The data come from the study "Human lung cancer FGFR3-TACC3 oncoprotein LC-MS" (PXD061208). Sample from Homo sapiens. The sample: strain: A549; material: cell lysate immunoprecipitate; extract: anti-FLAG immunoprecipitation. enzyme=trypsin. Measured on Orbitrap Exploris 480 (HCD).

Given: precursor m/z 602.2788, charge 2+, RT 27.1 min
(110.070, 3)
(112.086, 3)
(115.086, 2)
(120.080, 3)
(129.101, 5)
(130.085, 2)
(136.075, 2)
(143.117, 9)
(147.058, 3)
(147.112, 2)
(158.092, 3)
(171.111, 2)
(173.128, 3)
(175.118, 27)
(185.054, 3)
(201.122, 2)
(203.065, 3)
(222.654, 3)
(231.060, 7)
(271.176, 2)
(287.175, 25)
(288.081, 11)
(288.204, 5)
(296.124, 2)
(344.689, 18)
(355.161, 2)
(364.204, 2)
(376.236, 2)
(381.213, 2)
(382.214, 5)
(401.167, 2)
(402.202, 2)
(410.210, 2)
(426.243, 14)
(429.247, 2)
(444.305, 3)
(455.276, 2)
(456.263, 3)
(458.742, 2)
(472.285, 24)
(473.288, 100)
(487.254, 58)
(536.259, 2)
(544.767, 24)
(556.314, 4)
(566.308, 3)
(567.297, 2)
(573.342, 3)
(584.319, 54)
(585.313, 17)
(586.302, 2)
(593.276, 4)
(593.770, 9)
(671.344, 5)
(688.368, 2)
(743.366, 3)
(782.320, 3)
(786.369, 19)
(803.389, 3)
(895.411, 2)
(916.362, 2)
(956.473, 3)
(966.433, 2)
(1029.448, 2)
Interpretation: DDGIDDERLR
How sure: confident, 99%
PTMs: none; Chemical formula: C47H78N16O21; Monoisotopic mass: 1202.5527 Da; Matched intensity: 43%; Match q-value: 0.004; Observed mass: 1202.543 Da
Matched peaks:
* 175.118 = y1+
* 288.204 = y2+
* 444.305 = y3+
* 573.342 = y4+
* 688.368 = y5+
* 344.689 = y5++
* 803.389 = y6+
* 402.202 = y6++
* 458.742 = y7++
* 487.254 = y8++
* 544.767 = y9++
* 231.060 = b2+
* 288.081 = b3+
* 401.167 = b4+
* 916.362 = b8+
* 1029.448 = b9+
* 158.092 = y1-NH3+
* 271.176 = y2-NH3+
* 556.314 = y4-NH3+
* 671.344 = y5-NH3+
* 786.369 = y6-NH3+
* 956.473 = y8-NH3+
* 536.259 = y9-NH3++
* 203.065 = a2+
* 593.276 = precursor-H2O++
* 593.770 = precursor-NH3++
* 143.117 = internal GI-CO
* 171.111 = internal GI
* 112.086 = imm(R-NH3)